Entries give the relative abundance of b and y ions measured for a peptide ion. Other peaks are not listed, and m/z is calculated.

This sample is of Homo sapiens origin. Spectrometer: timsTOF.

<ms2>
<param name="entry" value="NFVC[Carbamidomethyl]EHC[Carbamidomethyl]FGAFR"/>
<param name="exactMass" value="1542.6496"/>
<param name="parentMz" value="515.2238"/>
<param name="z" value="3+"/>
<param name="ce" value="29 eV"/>
<mz_values>322.187 393.224 447.706 450.246 512.227 592.242 597.314 641.776 715.311 757.345 894.404 947.350 1023.447 1183.477</mz_values>
<intensity_values>100 30 62 36 65 90 66 58 52 90 16 6 41 33</intensity_values>
<label>"y2" "y3" "y7(2+)" "y4" "y8(2+)" "y9(2+)" "y5" "y10(2+)" "y11(2+)" "y6" "y7" "b7" "y8" "y9"</label>
</ms2>

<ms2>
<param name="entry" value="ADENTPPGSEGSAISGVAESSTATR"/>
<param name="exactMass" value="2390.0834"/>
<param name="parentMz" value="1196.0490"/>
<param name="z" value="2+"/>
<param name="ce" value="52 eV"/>
<mz_values>276.167 430.157 531.205 622.315 628.257 725.310 751.358 822.395 1065.517 1178.601</mz_values>
<intensity_values>100 98 50 63 48 55 21 43 28 19</intensity_values>
<label>"y2" "b4" "b5" "y6" "b6" "b7" "y7" "y8" "y11" "y12"</label>
</ms2>

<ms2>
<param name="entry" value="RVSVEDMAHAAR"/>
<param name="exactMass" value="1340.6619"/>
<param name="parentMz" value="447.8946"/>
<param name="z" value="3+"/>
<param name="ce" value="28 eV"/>
<mz_values>454.252 513.245 525.289 571.320 686.347 771.357 888.424</mz_values>
<intensity_values>48 100 8 27 43 25 66</intensity_values>
<label>"y4" "b9(2+)" "y5" "b5" "b6" "y7" "b8"</label>
</ms2>

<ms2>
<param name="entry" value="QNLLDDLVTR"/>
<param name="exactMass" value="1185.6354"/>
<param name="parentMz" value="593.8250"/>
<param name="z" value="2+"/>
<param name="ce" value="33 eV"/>
<mz_values>276.167 356.193 375.235 488.319 603.346 718.373 831.457 944.541 1058.584</mz_values>
<intensity_values>30 11 33 77 62 100 72 25 58</intensity_values>
<label>"y2" "b3" "y3" "y4" "y5" "y6" "y7" "y8" "y9"</label>
</ms2>

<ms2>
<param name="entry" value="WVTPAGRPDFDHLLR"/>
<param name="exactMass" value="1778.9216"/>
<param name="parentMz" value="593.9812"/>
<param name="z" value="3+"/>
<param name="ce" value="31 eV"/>
<mz_values>286.155 387.203 538.346 613.325 648.844 697.370 747.894 797.428 800.441 1012.521</mz_values>
<intensity_values>34 20 36 100 74 39 93 95 52 14</intensity_values>
<label>"b2" "b3" "y4" "y10(2+)" "y11(2+)" "y12(2+)" "y13(2+)" "y14(2+)" "y6" "y8"</label>
</ms2>

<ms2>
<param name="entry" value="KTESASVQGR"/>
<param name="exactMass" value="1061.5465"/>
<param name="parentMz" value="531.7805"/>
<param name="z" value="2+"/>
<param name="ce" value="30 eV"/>
<mz_values>360.199 517.262 546.299 704.369 831.421 833.411 934.459</mz_values>
<intensity_values>61 100 26 55 31 20 72</intensity_values>
<label>"y3" "b5" "y5" "y7" "b8" "y8" "y9"</label>
</ms2>

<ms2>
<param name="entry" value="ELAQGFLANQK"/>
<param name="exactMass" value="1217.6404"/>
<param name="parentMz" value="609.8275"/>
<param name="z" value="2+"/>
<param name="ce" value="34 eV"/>
<mz_values>243.134 389.214 460.251 573.336 720.404 777.425 830.441 944.484 976.521 1072.542</mz_values>
<intensity_values>24 100 43 41 39 32 38 30 15 12</intensity_values>
<label>"b2" "y3" "y4" "y5" "y6" "y7" "b8" "b9" "y9" "b10"</label>
</ms2>

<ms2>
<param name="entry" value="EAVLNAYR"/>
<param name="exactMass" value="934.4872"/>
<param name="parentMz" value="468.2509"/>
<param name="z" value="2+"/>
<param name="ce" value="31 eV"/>
<mz_values>338.182 409.219 523.262 636.346 735.415 806.452</mz_values>
<intensity_values>13 22 62 100 29 17</intensity_values>
<label>"y2" "y3" "y4" "y5" "y6" "y7"</label>
</ms2>

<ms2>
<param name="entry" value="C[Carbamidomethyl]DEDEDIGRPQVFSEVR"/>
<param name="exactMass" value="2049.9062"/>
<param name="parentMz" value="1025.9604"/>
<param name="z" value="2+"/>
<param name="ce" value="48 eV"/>
<mz_values>276.065 520.134 637.330 736.399 877.288 1561.659</mz_values>
<intensity_values>37 100 20 75 49 24</intensity_values>
<label>"b2" "b4" "y5" "y6" "b7" "b13"</label>
</ms2>

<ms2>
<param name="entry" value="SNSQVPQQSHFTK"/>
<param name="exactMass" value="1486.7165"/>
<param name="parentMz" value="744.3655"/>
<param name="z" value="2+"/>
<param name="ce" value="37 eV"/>
<mz_values>248.160 417.173 516.241 613.294 869.411 875.437 972.490 1071.558</mz_values>
<intensity_values>80 80 90 96 100 74 100 60</intensity_values>
<label>"y2" "b4" "b5" "b6" "b8" "y7" "y8" "y9"</label>
</ms2>

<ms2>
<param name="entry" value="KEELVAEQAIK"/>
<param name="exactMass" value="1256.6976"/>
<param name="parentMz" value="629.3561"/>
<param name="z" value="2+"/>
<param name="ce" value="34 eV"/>
<mz_values>258.145 260.197 331.234 387.187 459.293 500.271 588.335 599.340 659.372 670.377 758.441 799.420 871.525 927.478 998.515 1000.567 1111.599 1129.610</mz_values>
<intensity_values>15 28 38 23 25 18 17 100 87 26 62 90 35 18 57 84 28 32</intensity_values>
<label>"b2" "y2" "y3" "b3" "y4" "b4" "y5" "b5" "y6" "b6" "y7" "b7" "y8" "b8" "b9" "y9" "b10" "y10"</label>
</ms2>

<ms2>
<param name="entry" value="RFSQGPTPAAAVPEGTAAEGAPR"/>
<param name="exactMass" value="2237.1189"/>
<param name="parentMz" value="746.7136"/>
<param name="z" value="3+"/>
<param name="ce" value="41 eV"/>
<mz_values>391.209 400.230 436.225 471.743 507.262 519.267 528.259 529.273 542.780 576.289 592.315 600.310 671.347 673.342 772.395 774.389 829.416 855.434 942.479 958.459 1013.516 1055.512 1084.553 1154.580 1183.622</mz_values>
<intensity_values>38 32 31 74 44 33 100 31 48 11 35 44 17 36 44 50 28 32 39 29 46 64 39 17 9</intensity_values>
<label>"b3" "y4" "b8(2+)" "b9(2+)" "b10(2+)" "b4" "y11(2+)" "y5" "b11(2+)" "b5" "b12(2+)" "y6" "y7" "b6" "y8" "b7" "y9" "b18(2+)" "b9" "y10" "b10" "y11" "b11" "y12" "b12"</label>
</ms2>

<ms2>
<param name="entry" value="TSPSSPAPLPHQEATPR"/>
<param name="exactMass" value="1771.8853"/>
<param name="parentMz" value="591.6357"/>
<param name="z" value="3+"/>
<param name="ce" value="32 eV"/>
<mz_values>272.172 444.257 468.238 573.299 573.307 608.825 657.352 700.868 701.358 725.346 744.384 838.417 935.469 935.483 1048.553 1145.606</mz_values>
<intensity_values>60 39 57 61 100 63 78 57 18 24 76 29 32 19 30 28</intensity_values>
<label>"y2" "y4" "y8(2+)" "y5" "y10(2+)" "y11(2+)" "y12(2+)" "y13(2+)" "y6" "b8" "y14(2+)" "y7" "y8" "b10" "y9" "y10"</label>
</ms2>